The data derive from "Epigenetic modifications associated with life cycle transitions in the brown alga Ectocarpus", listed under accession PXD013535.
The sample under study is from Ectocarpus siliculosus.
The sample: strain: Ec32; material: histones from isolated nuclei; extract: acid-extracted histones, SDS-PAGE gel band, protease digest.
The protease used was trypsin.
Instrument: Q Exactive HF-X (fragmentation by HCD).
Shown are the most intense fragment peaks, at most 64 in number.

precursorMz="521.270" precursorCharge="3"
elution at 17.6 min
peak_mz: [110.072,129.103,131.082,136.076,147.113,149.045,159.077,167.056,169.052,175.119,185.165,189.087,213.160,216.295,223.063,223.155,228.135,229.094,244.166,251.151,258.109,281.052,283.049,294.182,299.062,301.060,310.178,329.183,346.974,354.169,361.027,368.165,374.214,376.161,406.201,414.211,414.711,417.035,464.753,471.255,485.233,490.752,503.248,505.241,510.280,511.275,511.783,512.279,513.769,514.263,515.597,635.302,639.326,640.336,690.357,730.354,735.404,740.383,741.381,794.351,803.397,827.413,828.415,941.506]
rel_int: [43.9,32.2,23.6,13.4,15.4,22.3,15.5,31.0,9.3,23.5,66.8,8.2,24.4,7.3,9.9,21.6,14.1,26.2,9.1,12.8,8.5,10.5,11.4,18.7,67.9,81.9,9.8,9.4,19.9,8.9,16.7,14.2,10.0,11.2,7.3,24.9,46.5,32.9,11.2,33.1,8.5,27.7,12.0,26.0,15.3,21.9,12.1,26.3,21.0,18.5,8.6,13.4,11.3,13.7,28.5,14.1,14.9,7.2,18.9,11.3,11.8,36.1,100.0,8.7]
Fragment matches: y1 175.119, y7 690.357, y8 827.413, y8^2 414.211, y13^2 639.326, b5 510.280, prec-NH3^3 515.597, Imm-H 110.072
Candidate sequences:
1) RQPAGPQHGSVNSAR (0.90)
Elemental formula: C63H104N26O21
Monoisotopic mass: 1560.7869 Da
Intensity explained: 14%
Backbone bonds with an ion: 5 of 14
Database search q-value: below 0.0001
Protein: WW domain-containing protein (Esi_0024_0029, D8LJ33)
Position in protein: 215-229
Species: Ectocarpus siliculosus
Residues whose order the peaks leave open: R1-Q2, P3-G5, P6-Q7, G9-A14